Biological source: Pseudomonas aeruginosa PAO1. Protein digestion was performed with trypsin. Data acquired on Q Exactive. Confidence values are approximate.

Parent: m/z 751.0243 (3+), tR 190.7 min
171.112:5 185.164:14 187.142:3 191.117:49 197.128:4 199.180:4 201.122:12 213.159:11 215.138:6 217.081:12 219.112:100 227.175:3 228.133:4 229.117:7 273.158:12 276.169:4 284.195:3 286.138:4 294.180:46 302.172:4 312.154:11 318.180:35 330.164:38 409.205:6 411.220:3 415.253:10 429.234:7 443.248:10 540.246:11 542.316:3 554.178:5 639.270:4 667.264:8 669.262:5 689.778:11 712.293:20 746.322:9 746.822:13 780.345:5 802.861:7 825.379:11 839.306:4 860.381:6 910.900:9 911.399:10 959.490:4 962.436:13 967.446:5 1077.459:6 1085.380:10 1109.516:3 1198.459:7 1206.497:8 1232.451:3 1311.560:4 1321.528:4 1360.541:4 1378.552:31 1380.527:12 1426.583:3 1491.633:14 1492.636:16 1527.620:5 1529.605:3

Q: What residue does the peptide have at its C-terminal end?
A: Lysine (K).

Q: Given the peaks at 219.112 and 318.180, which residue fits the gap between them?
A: A gap of 99.068 fits valine (V), residue mass 99.068.

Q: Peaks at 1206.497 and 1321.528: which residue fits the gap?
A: Taking the difference yields 115.031, in agreement with aspartate (D), residue mass 115.027.

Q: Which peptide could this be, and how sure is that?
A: FAVLTDILGDEDHLGDMDFK
Assignment confidence: 99%

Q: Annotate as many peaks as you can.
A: 171.112 AV internal, 185.164 VL-CO internal, 187.142 LT-CO internal, 191.117 a2, 197.128 LT-H2O internal, 199.180 IL-CO internal, 201.122 DI-CO internal, 213.159 VL internal, 215.138 LT internal, 217.081 TD internal, 219.112 b2, 227.175 IL internal, 229.117 DI internal, 276.169 y2-H2O, 284.195 AVL internal, 286.138 LGD internal, 294.180 y2, 312.154 LTD-H2O internal, 318.180 b3, 330.164 LTD internal, 409.205 y3, 429.234 VLTD internal, 443.248 LTDI internal, 540.246 y4, 689.778 y12²⁺, 712.293 y6, 746.322 y13²⁺, 746.822 y13²⁺ iso1, 802.861 y14²⁺, 825.379 y7, 860.381 y15²⁺, 910.900 y16²⁺, 911.399 y16²⁺ iso1, 962.436 y8, 967.446 y17²⁺, 1077.459 y9, 1206.497 y10, 1321.528 y11, 1360.541 y12-H2O, 1378.552 y12, 1491.633 y13, 1492.636 y13 iso1